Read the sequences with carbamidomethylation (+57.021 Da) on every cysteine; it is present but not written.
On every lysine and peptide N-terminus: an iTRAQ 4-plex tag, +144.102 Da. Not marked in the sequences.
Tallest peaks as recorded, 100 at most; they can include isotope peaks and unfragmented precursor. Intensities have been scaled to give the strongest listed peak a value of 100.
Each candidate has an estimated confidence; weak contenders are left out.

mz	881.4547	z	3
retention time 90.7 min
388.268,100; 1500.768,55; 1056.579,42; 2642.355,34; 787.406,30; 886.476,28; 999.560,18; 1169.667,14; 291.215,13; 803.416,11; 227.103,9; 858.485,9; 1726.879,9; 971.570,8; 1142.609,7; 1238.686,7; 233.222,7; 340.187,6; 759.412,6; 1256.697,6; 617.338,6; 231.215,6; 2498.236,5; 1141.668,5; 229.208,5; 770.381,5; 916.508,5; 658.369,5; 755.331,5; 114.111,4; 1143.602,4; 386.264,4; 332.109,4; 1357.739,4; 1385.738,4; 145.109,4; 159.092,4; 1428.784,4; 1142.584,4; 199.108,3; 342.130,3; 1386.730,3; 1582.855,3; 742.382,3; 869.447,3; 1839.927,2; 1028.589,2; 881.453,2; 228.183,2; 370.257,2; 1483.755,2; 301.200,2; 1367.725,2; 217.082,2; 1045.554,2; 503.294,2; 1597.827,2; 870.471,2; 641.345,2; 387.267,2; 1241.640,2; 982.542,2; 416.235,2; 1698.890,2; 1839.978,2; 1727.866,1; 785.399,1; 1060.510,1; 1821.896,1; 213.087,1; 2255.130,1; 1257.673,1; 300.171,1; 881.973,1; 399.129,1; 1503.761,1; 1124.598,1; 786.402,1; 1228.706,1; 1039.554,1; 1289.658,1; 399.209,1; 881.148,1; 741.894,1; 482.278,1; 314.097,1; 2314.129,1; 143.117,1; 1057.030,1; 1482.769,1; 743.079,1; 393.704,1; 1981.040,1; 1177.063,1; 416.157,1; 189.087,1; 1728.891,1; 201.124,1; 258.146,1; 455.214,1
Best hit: DRLEEVIGLSEDPELWNDPK
ID confidence: 0.99
Modifications: only the fixed ones
Precursor error: -2.1 ppm
Matched intensity: 85%
Bonds covered: 17 of 19
Organism: Neisseria gonorrhoeae
Neutral mass: 2641.342 Da
Order taken from the database: D1-R2, L3-E4
Assignments:
* 114.111 = tag reporter
* 145.109 = tag ion
* 159.092 = Imm-W
* 189.087 = int(SE-CO)
* 199.108 = int(PE-CO)
* 201.124 = int(LS)
* 213.087 = int(DP)
* 217.082 = int(SE)
* 227.103 = int(PE)
* 258.146 = int(GLS)
* 291.215 = y1
* 300.171 = y4-H2O^2
* 314.097 = int(SED-H2O)
* 332.109 = int(SED)
* 340.187 = int(PEL)
* 342.130 = int(EDP)
* 370.257 = y2-H2O
* 388.268 = y2
* 399.209 = b2-NH3
* 416.157 = int(WND)
* 416.235 = b2
* 455.214 = int(DPEL)
* 503.294 = y3
* 617.338 = y4
* 641.345 = b4-NH3
* 658.369 = b4
* 755.331 = int(PELWND)
* 759.412 = a5
* 770.381 = b5-NH3
* 785.399 = y5-H2O
* 786.402 = y5-H2O+i
* 787.406 = b5
* 803.416 = y5
* 858.485 = a6
* 869.447 = b6-NH3
* 881.453 = parent^3
* 886.476 = b6
* 916.508 = y6
* 971.570 = a7
* 982.542 = b7-NH3
* 999.560 = b7
* 1028.589 = a8
* 1039.554 = b8-NH3
* 1045.554 = y7
* 1056.579 = b8
* 1141.668 = a9
* 1169.667 = b9
* 1228.706 = a10
* 1238.686 = b10-H2O
* 1256.697 = b10
* 1357.739 = a11
* 1367.725 = b11-H2O
* 1385.738 = b11
* 1386.730 = b11+i
* 1482.769 = b12-H2O
* 1483.755 = b12-NH3
* 1500.768 = b12
* 1597.827 = b13
* 1726.879 = b14
* 2642.355 = parent

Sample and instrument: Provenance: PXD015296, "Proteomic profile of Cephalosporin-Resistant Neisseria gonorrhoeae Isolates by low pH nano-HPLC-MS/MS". Species sampled: Neisseria gonorrhoeae. Sample conditions: material: cells; medium: GC agar; time: 20 h growth; extract: whole-cell lysate, tryptic peptides; itraq channels: reference strain ATCC 49226 (114) and three cephalosporin-resistant clinical isolates (115, 116, 117). The protease here was trypsin. Instrument: Q Exactive.